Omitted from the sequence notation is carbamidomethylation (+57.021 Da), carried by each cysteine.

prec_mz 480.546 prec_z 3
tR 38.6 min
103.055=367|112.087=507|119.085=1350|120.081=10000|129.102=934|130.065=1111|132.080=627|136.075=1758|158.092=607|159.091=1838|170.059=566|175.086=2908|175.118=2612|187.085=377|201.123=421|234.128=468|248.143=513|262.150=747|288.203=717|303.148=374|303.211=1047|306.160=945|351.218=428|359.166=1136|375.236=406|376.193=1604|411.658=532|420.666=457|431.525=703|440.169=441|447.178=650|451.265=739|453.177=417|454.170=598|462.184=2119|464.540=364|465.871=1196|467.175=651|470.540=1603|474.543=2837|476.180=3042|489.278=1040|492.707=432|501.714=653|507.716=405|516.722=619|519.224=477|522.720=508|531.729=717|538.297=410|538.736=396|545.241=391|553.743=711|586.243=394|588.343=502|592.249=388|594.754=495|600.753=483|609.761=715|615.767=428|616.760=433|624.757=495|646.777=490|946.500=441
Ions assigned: y1 at 175.118, y2 at 262.150, y3 at 376.193, y4 at 489.278, y9^2+ at 553.743, y10^2+ at 646.777, y10^3+ at 431.525, y1-NH3 at 158.092, y3-NH3 at 359.166, a2 at 306.160, precursor-H2O^3+ at 474.543, R-NH3 immonium at 112.087, F immonium at 120.081, Y immonium at 136.075, W immonium at 159.091
Top hit: FWTYVSEINSR, carrying a calcium ion in place of two protons (+37.947 Da) at an undetermined site
Posterior probability: 0.90
Measured neutral mass: 1438.616 Da

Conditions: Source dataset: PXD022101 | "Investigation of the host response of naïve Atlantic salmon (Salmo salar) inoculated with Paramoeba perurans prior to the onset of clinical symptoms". Sampled organism(s): Salmo salar. Sample conditions: material: blood serum. Digestion was done with trypsin. Fragmentation: HCD; instrument: Q Exactive.